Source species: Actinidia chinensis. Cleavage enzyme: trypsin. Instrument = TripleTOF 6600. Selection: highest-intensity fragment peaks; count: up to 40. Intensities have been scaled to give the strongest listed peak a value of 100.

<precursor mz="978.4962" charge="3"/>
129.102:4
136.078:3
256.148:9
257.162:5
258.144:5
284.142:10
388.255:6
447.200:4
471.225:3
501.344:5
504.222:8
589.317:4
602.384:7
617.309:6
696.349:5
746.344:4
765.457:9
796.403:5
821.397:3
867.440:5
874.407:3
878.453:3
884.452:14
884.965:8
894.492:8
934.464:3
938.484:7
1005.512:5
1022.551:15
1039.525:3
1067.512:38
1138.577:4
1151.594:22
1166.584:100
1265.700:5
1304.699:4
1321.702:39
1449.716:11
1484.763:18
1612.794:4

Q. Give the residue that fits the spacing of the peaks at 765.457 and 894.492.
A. The difference is 129.035, which corresponds to glutamate (E), residue mass 129.043.

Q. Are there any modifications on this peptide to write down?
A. No, nothing to report.

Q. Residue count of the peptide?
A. 25 residues.

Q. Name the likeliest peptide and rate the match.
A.
1. VFSHPEVAAEVPWYGIEQEYTLLQK - near certain, 99%

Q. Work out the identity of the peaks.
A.
y1-18 129.102
Imm-Y 136.078
y2-18 257.162
y2-17 258.144
y3 388.255
internal-PWY 447.200
y4 501.344
internal-PWYG 504.222
y5 602.384
internal-PWYGI 617.309
y6 765.457
b7 796.403
b8 867.440
y14^2 884.452
y7 894.492
y8 1022.551
a10 1039.525
b10 1067.512
y9 1151.594
b11 1166.584
y11 1321.702
b13 1449.716
y12 1484.763
b14 1612.794

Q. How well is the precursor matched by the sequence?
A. Calculated m/z: 978.4955; error: +0.7 ppm.

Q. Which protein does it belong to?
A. Glutamine synthetase (CEY00_Acc07921, A0A2R6RDX9), residues 113 to 137.

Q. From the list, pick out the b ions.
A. b7, b8, b10, b11, b13 and b14.

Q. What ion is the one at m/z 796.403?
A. The ion b7 gives the peak at m/z 796.403; it corresponds to the first 7 residues (VFSHPEV), charge 1+.